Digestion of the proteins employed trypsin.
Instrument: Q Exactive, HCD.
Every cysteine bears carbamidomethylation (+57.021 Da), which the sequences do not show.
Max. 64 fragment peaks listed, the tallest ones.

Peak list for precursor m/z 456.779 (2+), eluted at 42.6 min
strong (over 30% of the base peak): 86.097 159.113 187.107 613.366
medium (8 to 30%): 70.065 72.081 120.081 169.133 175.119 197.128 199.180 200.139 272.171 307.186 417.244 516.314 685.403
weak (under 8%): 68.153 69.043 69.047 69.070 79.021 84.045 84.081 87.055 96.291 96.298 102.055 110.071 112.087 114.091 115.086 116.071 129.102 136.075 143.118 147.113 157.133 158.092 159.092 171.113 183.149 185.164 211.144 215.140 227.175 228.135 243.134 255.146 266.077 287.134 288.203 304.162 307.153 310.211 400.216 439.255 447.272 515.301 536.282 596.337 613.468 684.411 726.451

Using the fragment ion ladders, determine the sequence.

The neutral mass of the precursor (m/z 456.779, 2+) is 911.543 Da.

y series from the C-terminal end, starting value H2O + H+ (19.018):
y1 175.119: +156.101 = R
y2 304.162: +129.043 = E
y3 417.244: +113.082 = L/I
y4 516.314: +99.070 = V
y5 613.366: +97.052 = P
y6 726.451: +113.085 = L/I
Beyond the last y ion, up to the whole peptide (MH+): 186.10 = a mass that would fit S + V

What the steps support is [186.10 Da]LPVLER; they leave the rest open. Each L may be isoleucine.

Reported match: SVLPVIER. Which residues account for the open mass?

186.10 = SV (calculated 186.100)
Total: 911.544 Da calculated, 911.543 Da from the precursor.

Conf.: 0.99
Explained peaks: imm(P) at 70.065 | imm(V) at 72.081 | imm(E-H2O) at 84.045 | imm(L/I) at 86.097 | imm(E) at 102.055 | imm(R-NH3) at 112.087 | y1-NH3+ at 158.092 | a2+ at 159.113 | PV-CO internal at 169.133 | y1+ at 175.119 | LP-CO internal at 183.149 | b2+ at 187.107 | PV internal at 197.128 | LP internal at 211.144 | IE-CO internal at 215.140 | IE internal at 243.134 | y2-NH3+ at 287.134 | y2+ at 304.162 | y5++ at 307.186 | VLP internal at 310.211 | y3-NH3+ at 400.216 | y3+ at 417.244 | PVIE internal at 439.255 | y4+ at 516.314 | y5-NH3+ at 596.337 | y5+ at 613.366 | y6+ at 726.451